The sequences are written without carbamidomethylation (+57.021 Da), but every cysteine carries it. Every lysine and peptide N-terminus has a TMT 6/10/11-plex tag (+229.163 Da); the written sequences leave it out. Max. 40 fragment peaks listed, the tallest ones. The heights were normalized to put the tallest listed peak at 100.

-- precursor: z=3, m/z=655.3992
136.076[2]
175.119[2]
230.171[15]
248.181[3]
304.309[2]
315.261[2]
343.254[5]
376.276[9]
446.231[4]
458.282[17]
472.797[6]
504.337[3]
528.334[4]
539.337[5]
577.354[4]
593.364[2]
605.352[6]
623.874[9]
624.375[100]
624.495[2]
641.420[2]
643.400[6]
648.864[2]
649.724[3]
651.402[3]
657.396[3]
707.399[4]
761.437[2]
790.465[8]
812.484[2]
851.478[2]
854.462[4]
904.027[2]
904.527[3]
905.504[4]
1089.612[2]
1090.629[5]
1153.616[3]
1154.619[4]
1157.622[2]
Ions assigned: {"230.171": "tag ion", "376.276": "y1", "472.797": "b4++", "657.396": "b7++", "504.337": "y2", "651.402": "y3", "649.724": "precursor-NH3+++", "593.364": "b6++"}
Proposed peptides:
1. KLEDLQQFQK (good)
Mods: only the fixed ones
Elemental formula: C81[13C]12H153N18[15N]3O24
Calculated monoisotopic mass: 1963.1711 Da
Matched intensity: 16%
Bond coverage: 5 of 9
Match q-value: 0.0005
Species: Rattus norvegicus

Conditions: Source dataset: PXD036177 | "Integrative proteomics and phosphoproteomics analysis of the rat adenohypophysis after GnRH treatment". Source species: Rattus norvegicus. Recorded for this sample: material: adenohypophysis; multiplexed conditions: negative control and GnRH (gonadorelin) treated. For digestion, trypsin was used. Acquisition: HCD on Q Exactive HF.